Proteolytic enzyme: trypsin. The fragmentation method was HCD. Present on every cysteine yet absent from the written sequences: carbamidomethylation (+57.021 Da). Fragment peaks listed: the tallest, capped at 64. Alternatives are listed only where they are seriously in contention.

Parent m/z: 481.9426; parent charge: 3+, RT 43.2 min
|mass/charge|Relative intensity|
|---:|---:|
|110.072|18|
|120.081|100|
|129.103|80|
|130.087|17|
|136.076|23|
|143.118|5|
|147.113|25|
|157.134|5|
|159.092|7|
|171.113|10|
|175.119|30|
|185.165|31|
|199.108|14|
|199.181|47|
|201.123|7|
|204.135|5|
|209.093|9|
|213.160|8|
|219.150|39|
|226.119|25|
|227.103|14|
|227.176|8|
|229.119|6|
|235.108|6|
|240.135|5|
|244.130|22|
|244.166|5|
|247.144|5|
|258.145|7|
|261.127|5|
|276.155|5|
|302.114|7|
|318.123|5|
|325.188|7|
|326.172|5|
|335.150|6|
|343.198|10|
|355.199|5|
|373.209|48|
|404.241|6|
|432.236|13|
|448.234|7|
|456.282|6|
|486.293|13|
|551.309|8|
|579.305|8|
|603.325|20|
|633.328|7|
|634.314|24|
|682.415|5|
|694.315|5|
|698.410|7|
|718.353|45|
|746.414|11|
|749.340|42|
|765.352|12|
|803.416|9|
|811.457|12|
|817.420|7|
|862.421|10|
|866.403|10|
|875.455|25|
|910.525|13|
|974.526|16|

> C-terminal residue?
Lysine [K].

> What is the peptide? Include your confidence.
LLDKVELM[+15.9949]LPEK
Conf.: almost certain, 99%

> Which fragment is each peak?
  129.103 y1-H2O
  130.087 y1-NH3
  147.113 y1
  199.181 a2
  227.176 b2
  258.145 y2-H2O
  276.155 y2
  343.198 internal DKV
  355.199 y3-H2O
  373.209 y3
  456.282 internal LDKV
  486.293 y4
  633.328 y5
  682.415 y6-CH4SO
  698.410 b6
  746.414 y6
  811.457 y7-CH4SO
  875.455 y7
  910.525 y8-CH4SO
  974.526 y8

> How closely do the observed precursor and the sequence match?
The error is +0.4 ppm, given a calculated m/z of 481.9424.